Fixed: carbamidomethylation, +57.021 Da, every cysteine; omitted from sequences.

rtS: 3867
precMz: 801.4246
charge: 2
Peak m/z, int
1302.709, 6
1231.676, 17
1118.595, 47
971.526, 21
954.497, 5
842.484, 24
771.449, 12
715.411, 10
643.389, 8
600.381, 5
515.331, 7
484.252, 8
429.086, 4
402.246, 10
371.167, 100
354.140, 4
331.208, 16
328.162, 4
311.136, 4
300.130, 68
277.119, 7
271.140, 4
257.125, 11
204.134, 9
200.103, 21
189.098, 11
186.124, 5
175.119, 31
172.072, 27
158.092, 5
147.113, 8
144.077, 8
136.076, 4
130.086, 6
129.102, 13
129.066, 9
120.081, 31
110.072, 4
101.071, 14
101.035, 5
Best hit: [Carbamyl]-GAQAIFEAQQLAGVR
Reliability: 0.99
Elemental formula: C69H112N22O22 | Monoisotopic mass: 1600.8322 Da | Precursor error: +1.6 ppm | Intensity explained: 87% | Source protein: Carabin (TBC1D10C, Q8IV04) | Position in protein: 370-384
Interpreted peaks: y1 = 175.12, y3 = 331.21, y4 = 402.25, y5 = 515.33, y6 = 643.39, y7 = 771.45, y8 = 842.48, y9 = 971.53, y10 = 1118.60, y11 = 1231.68, y12 = 1302.71, b1 = 101.04, b2 = 172.07, b3 = 300.13, b4 = 371.17, b5 = 484.25, y1-NH3 = 158.09, y9-NH3 = 954.50, b4-NH3 = 354.14, a2 = 144.08, internal AG = 129.07, internal AQ = 200.10, internal QQ = 257.13, internal AQA = 271.14, internal FE = 277.12, internal AQQ = 328.16, imm Q = 101.07, imm F = 120.08

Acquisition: Sampled organism(s): Homo sapiens. Sample conditions: clinical group: histologically normal; time: adult; material: CD4+ T cells; extract: basic reversed-phase peptide fractionation; method: basic reversed-phase fractionation, LTQ Orbitrap Velos; fraction: 22. How were the ions fragmented? By HCD.